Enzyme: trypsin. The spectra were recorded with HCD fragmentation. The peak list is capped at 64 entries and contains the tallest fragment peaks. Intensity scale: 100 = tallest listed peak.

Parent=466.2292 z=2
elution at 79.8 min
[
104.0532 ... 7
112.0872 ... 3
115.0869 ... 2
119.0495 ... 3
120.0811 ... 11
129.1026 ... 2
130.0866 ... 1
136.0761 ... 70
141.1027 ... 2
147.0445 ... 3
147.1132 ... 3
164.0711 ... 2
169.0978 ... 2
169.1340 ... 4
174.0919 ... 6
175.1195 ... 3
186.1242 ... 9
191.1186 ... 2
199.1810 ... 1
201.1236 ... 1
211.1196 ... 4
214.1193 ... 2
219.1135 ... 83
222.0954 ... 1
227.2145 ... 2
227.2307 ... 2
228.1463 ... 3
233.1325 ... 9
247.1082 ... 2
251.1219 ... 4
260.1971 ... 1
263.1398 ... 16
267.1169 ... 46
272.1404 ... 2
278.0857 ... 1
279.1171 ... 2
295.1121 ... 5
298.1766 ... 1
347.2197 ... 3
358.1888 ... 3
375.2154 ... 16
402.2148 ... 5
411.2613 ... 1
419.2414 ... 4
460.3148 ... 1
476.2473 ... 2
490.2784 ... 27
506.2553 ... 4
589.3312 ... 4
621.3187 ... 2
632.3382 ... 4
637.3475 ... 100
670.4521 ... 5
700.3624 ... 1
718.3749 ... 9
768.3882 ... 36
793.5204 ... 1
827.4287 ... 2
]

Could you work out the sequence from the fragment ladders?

In neutral form, the 2+ precursor at m/z 466.2292 has a mass of 930.444 Da.

y series, read from the C-terminus, beginning at water plus a proton (19.018):
y2 263.1398: +244.1220 = a mass that would fit F + P, or L/I + M
y3 419.2414: +156.1016 = R
y4 490.2784: +71.0370 = A
y5 637.3475: +147.0691 = F
y6 768.3882: +131.0407 = M
What remains between the final y ion and the whole peptide (MH+)? 163.06 = Y

Reading, N- to C-terminus: YMFAR{244.1220} (unresolved stretches are given as masses).

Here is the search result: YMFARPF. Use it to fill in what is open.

244.1220 = PF (calculated 244.121)
Whole peptide: calculated 930.442 Da, measured 930.444.

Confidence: very high, 99%
Assigned peaks:
| m/z | ion |
|---|---|
| 104.0532 | imm(M) |
| 112.0872 | imm(R-NH3) |
| 120.0811 | imm(F) |
| 136.0761 | imm(Y) |
| 191.1186 | internal FA-CO |
| 219.1135 | internal FA |
| 228.1463 | internal AR |
| 251.1219 | internal MF-CO |
| 263.1398 | y2 |
| 267.1169 | a2 |
| 279.1171 | internal MF |
| 295.1121 | b2 |
| 375.2154 | internal FAR |
| 402.2148 | y3-NH3 |
| 419.2414 | y3 |
| 490.2784 | y4 |
| 506.2553 | internal MFAR |
| 637.3475 | y5 |
| 768.3882 | y6 |